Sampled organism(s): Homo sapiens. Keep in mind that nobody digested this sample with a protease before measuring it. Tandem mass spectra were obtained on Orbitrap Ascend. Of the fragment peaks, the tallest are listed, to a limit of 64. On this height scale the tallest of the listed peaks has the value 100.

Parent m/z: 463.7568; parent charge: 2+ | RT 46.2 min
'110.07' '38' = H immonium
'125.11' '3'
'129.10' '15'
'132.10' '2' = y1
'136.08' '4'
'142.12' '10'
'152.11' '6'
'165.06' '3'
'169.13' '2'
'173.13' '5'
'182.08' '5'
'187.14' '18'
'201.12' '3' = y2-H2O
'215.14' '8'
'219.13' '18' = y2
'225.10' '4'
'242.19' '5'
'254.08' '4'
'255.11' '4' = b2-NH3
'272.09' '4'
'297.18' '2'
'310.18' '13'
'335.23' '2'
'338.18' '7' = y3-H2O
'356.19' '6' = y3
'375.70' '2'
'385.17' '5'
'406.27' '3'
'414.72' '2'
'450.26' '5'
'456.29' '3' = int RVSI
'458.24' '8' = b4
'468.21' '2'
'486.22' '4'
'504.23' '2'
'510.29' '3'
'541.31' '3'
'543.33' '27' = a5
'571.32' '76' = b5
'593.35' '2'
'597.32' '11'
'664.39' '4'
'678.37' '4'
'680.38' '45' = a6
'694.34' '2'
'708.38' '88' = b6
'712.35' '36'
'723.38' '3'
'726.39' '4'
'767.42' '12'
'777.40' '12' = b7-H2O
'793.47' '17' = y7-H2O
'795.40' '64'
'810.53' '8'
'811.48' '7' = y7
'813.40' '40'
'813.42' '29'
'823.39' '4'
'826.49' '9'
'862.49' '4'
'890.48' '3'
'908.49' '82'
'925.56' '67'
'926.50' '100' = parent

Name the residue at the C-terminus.
L/I (leucine or isoleucine).

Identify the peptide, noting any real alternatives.
DRVSIHSL [high]
Likely co-fragmented peptide: LTDSSLKY/2 at m/z 463.75, with y1 182.08, b2 215.14, y2 310.18, b5 504.23, y4 510.29, y5 597.32, y6 712.35, y7 813.40